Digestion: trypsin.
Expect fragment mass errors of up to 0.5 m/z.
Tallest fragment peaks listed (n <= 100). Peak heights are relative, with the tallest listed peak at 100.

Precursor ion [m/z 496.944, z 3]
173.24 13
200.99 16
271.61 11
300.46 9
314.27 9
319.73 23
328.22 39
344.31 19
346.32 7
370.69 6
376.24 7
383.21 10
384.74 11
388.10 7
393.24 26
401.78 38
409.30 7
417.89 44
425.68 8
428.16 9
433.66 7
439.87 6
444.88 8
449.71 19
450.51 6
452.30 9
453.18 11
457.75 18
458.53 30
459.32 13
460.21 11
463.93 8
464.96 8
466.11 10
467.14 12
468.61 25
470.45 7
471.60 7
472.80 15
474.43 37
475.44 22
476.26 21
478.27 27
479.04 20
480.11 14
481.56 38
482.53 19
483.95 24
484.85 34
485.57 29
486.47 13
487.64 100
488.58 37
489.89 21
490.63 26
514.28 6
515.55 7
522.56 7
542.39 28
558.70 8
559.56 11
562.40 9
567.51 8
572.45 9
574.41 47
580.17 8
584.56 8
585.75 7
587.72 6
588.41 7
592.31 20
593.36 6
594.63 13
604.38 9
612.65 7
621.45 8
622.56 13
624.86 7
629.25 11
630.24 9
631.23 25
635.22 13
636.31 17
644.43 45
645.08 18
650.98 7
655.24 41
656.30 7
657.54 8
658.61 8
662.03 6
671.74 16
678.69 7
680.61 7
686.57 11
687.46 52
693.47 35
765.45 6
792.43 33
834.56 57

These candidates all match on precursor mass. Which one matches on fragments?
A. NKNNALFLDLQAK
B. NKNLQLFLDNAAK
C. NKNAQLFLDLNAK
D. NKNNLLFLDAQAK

NKNNALFLDLQAK, labeled A. The b and y ion matches total 20 for A, 6 for B, 8 for C and 12 for D.

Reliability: high, 99%
What each peak is: 328.22 b6++ | 344.31 y6++ | 346.32 y3 | 401.78 b7++ | 417.89 y7++ | 458.53 b8++ | 474.43 y8++ | 542.39 b5 | 572.45 b10++ | 574.41 y5 | 687.46 y6 | 834.56 y7